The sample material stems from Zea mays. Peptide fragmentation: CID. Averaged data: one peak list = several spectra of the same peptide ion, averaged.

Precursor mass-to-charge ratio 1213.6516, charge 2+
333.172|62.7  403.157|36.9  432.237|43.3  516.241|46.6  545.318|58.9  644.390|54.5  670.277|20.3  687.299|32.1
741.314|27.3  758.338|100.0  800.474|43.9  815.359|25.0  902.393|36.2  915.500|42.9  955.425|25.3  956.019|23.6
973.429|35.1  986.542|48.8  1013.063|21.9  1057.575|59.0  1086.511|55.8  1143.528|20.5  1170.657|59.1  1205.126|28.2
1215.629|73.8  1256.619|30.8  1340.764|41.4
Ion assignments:
333.172,y(3)
432.237,y(4)
545.318,y(5)
644.390,y(6)
800.474,y(8)
915.500,y(9)
986.542,y(10)
1057.575,y(11)
1170.657,y(12)
1340.764,y(14)
956.019,y(21)^2
403.157,b(4)
516.241,b(5)
687.299,b(7)
758.338,b(8)
815.359,b(9)
902.393,b(10)
973.429,b(11)
1086.511,b(12)
1143.528,b(13)
1256.619,b(14)
670.277,b(7)-NH3
741.314,b(8)-NH3
955.425,b(11)-H2O
1205.126,p-NH3^2
First choice: AMEAIGNAGSALGILAADGVVLVGEK (0.99)
Modifications: none
Chemical formula: C105H180N28O35S
Theoretical neutral mass: 2425.2887 Da
Explained intensity: 92%
Bond coverage: 18 of 25
Order not shown by the fragments: A1-A4, G6-N7, G19-V20, G24-K26